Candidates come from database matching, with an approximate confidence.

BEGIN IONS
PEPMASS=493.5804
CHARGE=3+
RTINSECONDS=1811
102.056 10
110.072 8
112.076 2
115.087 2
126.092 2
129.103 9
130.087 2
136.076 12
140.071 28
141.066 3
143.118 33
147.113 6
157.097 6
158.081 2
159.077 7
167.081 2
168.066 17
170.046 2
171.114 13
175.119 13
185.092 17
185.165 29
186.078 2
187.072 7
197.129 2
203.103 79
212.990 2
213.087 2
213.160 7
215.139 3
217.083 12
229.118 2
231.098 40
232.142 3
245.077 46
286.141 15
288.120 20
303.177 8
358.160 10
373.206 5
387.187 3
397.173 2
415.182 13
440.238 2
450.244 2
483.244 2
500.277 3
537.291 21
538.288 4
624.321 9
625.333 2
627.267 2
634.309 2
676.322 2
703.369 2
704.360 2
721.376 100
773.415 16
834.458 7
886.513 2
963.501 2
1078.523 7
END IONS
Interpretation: TEGIDELPSPHAGR
Match confidence: near certain
Theoretical neutral mass: 1477.7161 Da
Error: +2.2 ppm
Share of listed intensity explained: 74%
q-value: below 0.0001
Assignments:
y7 721.376
a2 203.103
internal DE 245.077
b2 231.098
internal GI-CO 143.118
y5 537.291
b3 288.120
internal PS 185.092
internal GID 286.141
internal EGID 415.182
y1 175.119
internal GI 171.114
internal DE-CO 217.083
imm. E 102.056
internal IDE 358.160
y6 624.321
y3 303.177
imm. H 110.072
internal EG 187.072
y10 1078.523
internal EG-CO 159.077
y8 834.458
internal PS-CO 157.097
y2 232.142
y4 440.238
internal PS-H2O 167.081
y9 963.501
y7-H2O 703.369
internal ID 229.118
b6-H2O 627.267
b2-H2O 213.087

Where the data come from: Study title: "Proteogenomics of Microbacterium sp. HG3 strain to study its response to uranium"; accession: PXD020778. Sample origin: Microbacterium sp. Conditions of this sample: strain: HG3. Proteolytic enzyme: trypsin. The instrument was Q Exactive HF.